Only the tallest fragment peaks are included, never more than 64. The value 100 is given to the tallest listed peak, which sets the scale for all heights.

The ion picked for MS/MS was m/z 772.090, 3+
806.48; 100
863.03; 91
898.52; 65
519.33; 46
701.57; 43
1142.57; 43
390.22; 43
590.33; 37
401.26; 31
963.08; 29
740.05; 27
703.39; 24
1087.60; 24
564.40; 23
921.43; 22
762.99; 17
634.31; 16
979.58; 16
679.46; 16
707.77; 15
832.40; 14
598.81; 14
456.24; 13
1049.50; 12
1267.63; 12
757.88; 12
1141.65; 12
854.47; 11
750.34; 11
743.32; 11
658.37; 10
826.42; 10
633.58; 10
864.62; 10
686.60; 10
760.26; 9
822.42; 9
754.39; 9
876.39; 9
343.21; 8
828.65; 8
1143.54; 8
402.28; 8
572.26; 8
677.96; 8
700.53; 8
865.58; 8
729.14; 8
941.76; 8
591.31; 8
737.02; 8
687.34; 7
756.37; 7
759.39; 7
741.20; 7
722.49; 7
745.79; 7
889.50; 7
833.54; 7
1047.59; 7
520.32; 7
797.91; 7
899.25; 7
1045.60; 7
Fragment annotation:
519.33	y2 +E[Methyl]K[TMT6plex]
590.33	y3 +A
703.39	y4 +I
832.40	y5 +E
1047.59	y7 +SQ
633.58	y9++ +FA
822.42	b6
921.43	b7 +V
1049.50	b8 +Q
598.81	b9++ +F
1267.63	b10 +A
634.31	b10++
677.96	b11++ +S
806.48	b13++ +QE
863.03	b14++ +I
898.52	b15++ +A
572.26	y3-H2O
889.50	b15-H2O++
390.22	a2
520.32	y2 isotope
591.31	y3 isotope
833.54	y5 isotope
Assignment: [TMT6plex]-STGEAFVQFASQEIAE[Methyl]K[TMT6plex]
Match confidence: probable, 90%
Not ruled out: none
Mods: a TMT 6/10/11-plex tag on the N-terminus, methylation on E16 and a TMT 6/10/11-plex tag on K17; Formula: C98[13C]8H166N22[15N]2O33; Intensity explained: 51%; Bond coverage: 10 of 16; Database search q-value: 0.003

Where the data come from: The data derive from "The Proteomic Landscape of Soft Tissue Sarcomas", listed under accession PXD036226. Sample origin: Homo sapiens. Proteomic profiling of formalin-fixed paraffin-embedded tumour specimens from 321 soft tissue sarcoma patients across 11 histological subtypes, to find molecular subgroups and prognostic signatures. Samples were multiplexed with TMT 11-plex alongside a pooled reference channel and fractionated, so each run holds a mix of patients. Digestion of the proteins employed trypsin. Setup: Orbitrap Fusion Lumos, CID. MS2 resolution: low (0.5 m/z tolerance).